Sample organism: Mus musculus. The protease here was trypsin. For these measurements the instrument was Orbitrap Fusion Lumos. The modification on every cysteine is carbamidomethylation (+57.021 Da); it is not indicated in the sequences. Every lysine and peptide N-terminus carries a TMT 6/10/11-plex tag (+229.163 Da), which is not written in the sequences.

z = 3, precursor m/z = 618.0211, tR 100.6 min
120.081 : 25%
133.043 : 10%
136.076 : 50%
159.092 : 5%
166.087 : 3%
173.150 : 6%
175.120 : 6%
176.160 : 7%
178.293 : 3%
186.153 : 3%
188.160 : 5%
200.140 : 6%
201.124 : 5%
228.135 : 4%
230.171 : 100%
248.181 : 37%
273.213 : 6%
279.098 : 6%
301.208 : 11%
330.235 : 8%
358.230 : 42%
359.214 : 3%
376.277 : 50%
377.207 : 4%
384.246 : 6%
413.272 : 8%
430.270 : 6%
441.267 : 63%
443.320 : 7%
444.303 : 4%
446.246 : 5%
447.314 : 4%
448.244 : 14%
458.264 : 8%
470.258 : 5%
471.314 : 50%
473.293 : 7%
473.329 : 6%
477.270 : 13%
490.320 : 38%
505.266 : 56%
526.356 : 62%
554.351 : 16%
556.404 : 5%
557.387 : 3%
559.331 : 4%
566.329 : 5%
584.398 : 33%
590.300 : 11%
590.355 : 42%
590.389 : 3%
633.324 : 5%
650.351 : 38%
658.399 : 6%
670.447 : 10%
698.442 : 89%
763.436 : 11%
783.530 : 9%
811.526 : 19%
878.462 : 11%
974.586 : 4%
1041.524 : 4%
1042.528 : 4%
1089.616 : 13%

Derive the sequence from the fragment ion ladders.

The 3+ precursor ion, m/z 618.0211, has neutral mass 1851.041 Da.

y ladder, starting at 19.018 for water plus a proton, read from the C-terminus:
y1 376.277: +357.259 = K(+229.16)
y2 490.320: +114.043 = N
y3 650.351: +160.031 = C(+57.02)
y4 763.436: +113.085 = L/I
y5 878.462: +115.026 = D
y6 1041.524: +163.062 = Y
Subtracting the last y ion from MH+: 810.52 = a gap, left open

b series, reading in from the N-terminus, initial value a proton (1.007):
b1 358.230: +357.223 = Q with the terminal +229.16
b2 471.314: +113.084 = L/I
b3 584.398: +113.084 = L/I
b4 698.442: +114.044 = N
b5 811.526: +113.084 = L/I
b6 974.586: +163.060 = Y
b7 1089.616: +115.030 = D

The match is QILNIYDLCNK (calculated mass 1851.033 Da). Note that the steps do not separate L from I.

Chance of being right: 0.99
Marked peaks: 376.277 = y1+, 490.320 = y2+, 650.351 = y3+, 763.436 = y4+, 878.462 = y5+, 1041.524 = y6+, 358.230 = b1+, 471.314 = b2+, 584.398 = b3+, 698.442 = b4+, 811.526 = b5+, 974.586 = b6+, 1089.616 = b7+, 473.293 = y2-NH3+, 633.324 = y3-NH3+, 330.235 = a1+, 443.320 = a2+, 556.404 = a3+, 670.447 = a4+, 783.530 = a5+, 200.140 = int LN-CO, 228.135 = int LN, 279.098 = int YD, 505.266 = int IYDL, 133.043 = imm C(cam), 136.076 = imm Y, 230.171 = intact tag, 1042.528 = y6+ isotope